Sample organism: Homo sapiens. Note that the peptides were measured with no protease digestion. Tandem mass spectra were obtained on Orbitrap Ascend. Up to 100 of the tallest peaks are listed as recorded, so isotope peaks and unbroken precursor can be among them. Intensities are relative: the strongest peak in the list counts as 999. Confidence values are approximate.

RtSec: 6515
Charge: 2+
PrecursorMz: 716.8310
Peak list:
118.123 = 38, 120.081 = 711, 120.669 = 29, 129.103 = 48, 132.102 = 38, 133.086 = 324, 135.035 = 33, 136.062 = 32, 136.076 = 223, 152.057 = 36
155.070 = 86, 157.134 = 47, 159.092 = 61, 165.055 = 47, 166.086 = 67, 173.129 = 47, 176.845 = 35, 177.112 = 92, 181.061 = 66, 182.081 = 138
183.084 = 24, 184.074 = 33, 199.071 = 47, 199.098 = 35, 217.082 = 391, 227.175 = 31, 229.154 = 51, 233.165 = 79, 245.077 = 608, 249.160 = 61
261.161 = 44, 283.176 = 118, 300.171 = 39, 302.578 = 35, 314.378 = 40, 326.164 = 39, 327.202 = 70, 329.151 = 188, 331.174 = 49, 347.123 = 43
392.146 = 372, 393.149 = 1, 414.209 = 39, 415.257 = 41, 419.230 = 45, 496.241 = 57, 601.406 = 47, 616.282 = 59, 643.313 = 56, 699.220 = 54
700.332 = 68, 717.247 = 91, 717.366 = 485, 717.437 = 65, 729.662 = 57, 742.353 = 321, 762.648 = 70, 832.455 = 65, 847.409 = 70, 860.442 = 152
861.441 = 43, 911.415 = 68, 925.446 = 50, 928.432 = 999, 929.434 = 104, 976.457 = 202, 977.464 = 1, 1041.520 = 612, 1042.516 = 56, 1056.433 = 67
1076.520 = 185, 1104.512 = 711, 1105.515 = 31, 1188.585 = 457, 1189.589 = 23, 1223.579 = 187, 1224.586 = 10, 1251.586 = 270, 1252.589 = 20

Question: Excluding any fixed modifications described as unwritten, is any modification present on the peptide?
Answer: Modifications to report: none.

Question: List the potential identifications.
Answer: DEFLWREQFY (prob. 99%)

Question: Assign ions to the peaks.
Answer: immonium F at 120.081, immonium Y at 136.076, immonium W at 159.092, y1 at 182.081, y1 13C at 183.084, a2 at 217.082, internal-FL-CO at 233.165, b2 at 245.077, internal-FL at 261.161, internal-LW at 300.171, y2 at 329.151, b3 at 392.146, b3 13C at 393.149, internal-REQ at 414.209, y5 at 742.353, b6 at 847.409, y6 at 928.432, y6 13C at 929.434, b7 at 976.457, b7 13C at 977.464, y7 at 1041.520, y7 13C at 1042.516, a8 at 1076.520, b8 at 1104.512, b8 13C at 1105.515, y8 at 1188.585, y8 13C at 1189.589, a9 at 1223.579, a9 13C at 1224.586, b9 at 1251.586, b9 13C at 1252.589